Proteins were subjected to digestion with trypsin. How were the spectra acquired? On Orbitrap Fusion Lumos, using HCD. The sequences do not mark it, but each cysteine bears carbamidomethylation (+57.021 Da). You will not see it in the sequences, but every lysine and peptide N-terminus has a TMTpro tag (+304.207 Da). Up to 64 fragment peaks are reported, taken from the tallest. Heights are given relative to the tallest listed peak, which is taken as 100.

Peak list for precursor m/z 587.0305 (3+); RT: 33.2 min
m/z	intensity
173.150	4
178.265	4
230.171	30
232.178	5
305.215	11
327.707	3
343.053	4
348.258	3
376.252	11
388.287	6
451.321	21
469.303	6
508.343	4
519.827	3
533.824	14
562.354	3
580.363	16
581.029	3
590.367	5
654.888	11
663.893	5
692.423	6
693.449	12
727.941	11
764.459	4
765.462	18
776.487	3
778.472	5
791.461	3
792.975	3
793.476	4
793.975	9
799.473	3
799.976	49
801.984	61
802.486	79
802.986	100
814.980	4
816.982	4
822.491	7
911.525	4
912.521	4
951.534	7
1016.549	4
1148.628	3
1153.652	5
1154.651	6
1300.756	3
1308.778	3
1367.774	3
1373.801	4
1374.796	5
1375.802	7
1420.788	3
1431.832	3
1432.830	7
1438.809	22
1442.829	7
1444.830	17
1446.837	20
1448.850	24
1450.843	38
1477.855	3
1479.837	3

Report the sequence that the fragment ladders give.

Precursor at m/z 587.0305 and 3+, hence neutral mass 1758.070 Da.

y series | from C-terminus | start H2O + H+ (19.018):
y1 451.321: +432.303 = K(+304.21)
y2 580.363: +129.042 = E
y3 693.449: +113.086 = L/I
y4 822.491: +129.042 = E
y5 951.534: +129.043 = E
Last y -> MH+ (whole peptide): 807.54 = a gap that fits A + K(+304.21), after taking off the terminal +304.21 (order open)

For the b series, read from the N-terminus and start from a proton (1.007):
b1 376.252: +375.245 = A with the terminal +304.21
b? 1308.778: +932.526 = a gap (residues unknown)
Interval from the last b ion to the full peptide (MH+ less H2O): 432.29 = K(+304.21)

Joining the ladders at b 376.252 and y 951.534: 432.30 = K(+304.21)

With a calculated mass of 1758.071 Da, AKEELEK is the matched peptide. These steps cannot tell L from I.

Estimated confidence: almost certain, 99%
Interpreted peaks: 305.215 is whole tag, 348.258 is a1, 376.252 is b1, 451.321 is y1, 469.303 is b3²⁺, 533.824 is b4²⁺, 562.354 is y2-H2O, 580.363 is y2, 581.029 is precursor-H2O³⁺, 590.367 is b5²⁺, 654.888 is b6²⁺, 692.423 is y6²⁺, 693.449 is y3, 822.491 is y4, 951.534 is y5, 1308.778 is b6